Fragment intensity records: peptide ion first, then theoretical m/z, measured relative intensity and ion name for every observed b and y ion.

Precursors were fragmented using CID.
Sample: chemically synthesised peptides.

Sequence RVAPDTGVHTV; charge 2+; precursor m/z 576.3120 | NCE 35
219.134 3 y_2
327.214 3 b_3
356.193 11 y_3
467.249 86 b_9²⁺
512.283 2 y_5
517.773 100 b_10²⁺
539.294 60 b_5
613.330 31 y_6
640.341 2 b_6
697.363 5 b_7
796.431 57 b_8
825.410 4 y_8
933.490 7 b_9

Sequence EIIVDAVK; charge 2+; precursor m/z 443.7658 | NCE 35
147.113 8 y_1
243.134 6 b_2
246.181 5 y_2
317.218 17 y_3
322.703 41 y_6²⁺
356.218 1 b_3
432.245 100 y_4
531.314 65 y_5
644.398 26 y_6

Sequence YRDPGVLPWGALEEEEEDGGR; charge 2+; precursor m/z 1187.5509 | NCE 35
404.189 6 y_4
435.199 62 b_3
532.251 1 b_4
533.231 9 y_5
571.293 1 b_10²⁺
581.747 1 y_10²⁺
589.273 3 b_5
606.812 1 b_11²⁺
645.776 2 y_12²⁺
662.274 10 y_6
663.354 4 b_12²⁺
688.341 9 b_6
727.875 2 b_13²⁺
738.815 2 y_13²⁺
787.342 2 y_14²⁺
791.317 13 y_7
792.396 3 b_14²⁺
801.425 28 b_7
843.884 6 y_15²⁺
856.918 2 b_15²⁺
893.418 1 y_16²⁺
898.478 4 b_8
920.359 19 y_8
921.439 9 b_16²⁺
970.455 3 y_18²⁺
985.960 2 b_17²⁺
1027.969 2 y_19²⁺
1043.474 3 b_18²⁺
1049.402 8 y_9
1071.984 3 b_19²⁺
1084.557 15 b_9
1100.495 2 b_20²⁺
1106.019 7 y_20²⁺
1141.579 10 b_10
1162.486 10 y_10
1212.616 6 b_11
1233.523 6 y_11
1290.544 11 y_12
1325.700 7 b_12
1454.743 22 b_13
1476.624 3 y_13
1573.677 36 y_14
1583.785 13 b_14
1686.761 9 y_15
1712.828 10 b_15
1785.829 3 y_16
1841.870 10 b_16
1842.850 9 y_17
1939.903 100 y_18
1970.913 8 b_17

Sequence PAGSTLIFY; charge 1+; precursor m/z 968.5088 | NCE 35
313.151 9 b_4
329.150 1 y_2
414.198 6 b_5
442.234 1 y_3
527.282 73 b_6
555.318 2 y_4
640.366 100 b_7
656.365 11 y_5
743.397 3 y_6
787.435 73 b_8
800.419 1 y_7

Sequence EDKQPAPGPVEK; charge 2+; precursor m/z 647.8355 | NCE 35
276.155 1 y_2
373.172 5 b_3
461.753 2 y_9²⁺
472.277 2 y_4
501.230 24 b_4
525.801 29 y_10²⁺
529.298 2 y_5
574.783 1 b_11²⁺
583.314 12 y_11²⁺
626.351 32 y_6
669.320 4 b_6
697.388 4 y_7
794.441 100 y_8
922.499 9 y_9
1019.516 1 b_10
1148.558 3 b_11

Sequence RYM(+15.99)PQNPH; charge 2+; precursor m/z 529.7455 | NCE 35
156.077 7 y_1
253.130 42 y_2
320.172 2 b_2
346.663 1 b_5²⁺
367.172 3 y_3
403.684 18 b_6²⁺
452.211 13 b_7²⁺
467.207 51 b_3
592.284 25 y_5
692.318 20 b_5
739.319 2 y_6
806.361 100 b_6
902.383 2 y_7
903.414 3 b_7

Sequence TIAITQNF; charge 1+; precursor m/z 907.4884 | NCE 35
280.129 10 y_2
286.176 9 b_3
399.260 15 b_4
408.188 29 y_3
500.308 22 b_5
509.235 100 y_4
622.320 40 y_5
628.366 45 b_6
693.357 93 y_6
742.409 98 b_7

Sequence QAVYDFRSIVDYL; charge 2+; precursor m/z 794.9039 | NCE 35
295.165 26 y_2
299.171 17 b_3
410.192 17 y_3
462.235 6 b_4
484.235 1 b_8²⁺
506.777 1 y_8²⁺
509.261 19 y_4
540.777 8 b_9²⁺
564.290 1 y_9²⁺
577.262 14 b_5
590.311 13 b_10²⁺
622.345 4 y_5
645.822 7 y_10²⁺
647.825 100 b_11²⁺
695.356 7 y_11²⁺
709.377 10 y_6
724.330 4 b_6
729.357 54 b_12²⁺
730.875 6 y_12²⁺
865.478 17 y_7
880.431 13 b_7
967.463 6 b_8
1012.546 46 y_8
1080.547 61 b_9
1127.573 29 y_9
1179.616 80 b_10
1290.636 51 y_10
1294.643 33 b_11
1389.705 23 y_11
1460.742 1 y_12

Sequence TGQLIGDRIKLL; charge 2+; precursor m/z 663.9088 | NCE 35
245.186 2 y_2
287.135 9 b_3
373.281 4 y_3
400.219 10 b_4
421.230 1 b_8²⁺
464.303 1 y_8²⁺
477.772 1 b_9²⁺
486.365 3 y_4
513.303 8 b_5
520.845 2 y_9²⁺
541.819 11 b_10²⁺
570.325 12 b_6
584.874 9 y_10²⁺
598.362 100 b_11²⁺
613.385 3 y_11²⁺
642.466 16 y_5
685.352 3 b_7
757.493 4 y_6
814.515 38 y_7
841.453 6 b_8
927.599 19 y_8
954.537 17 b_9
1040.683 7 y_9
1082.632 9 b_10

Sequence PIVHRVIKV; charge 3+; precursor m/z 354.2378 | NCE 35
118.086 2 y_1
211.144 11 b_2
229.670 1 y_4²⁺
246.181 2 y_2
302.190 2 b_5²⁺
307.721 2 y_5²⁺
310.213 2 b_3
376.250 14 y_6²⁺
408.266 8 b_7²⁺
425.785 100 y_7²⁺
472.314 20 b_8²⁺
482.327 36 y_8²⁺
751.494 2 y_6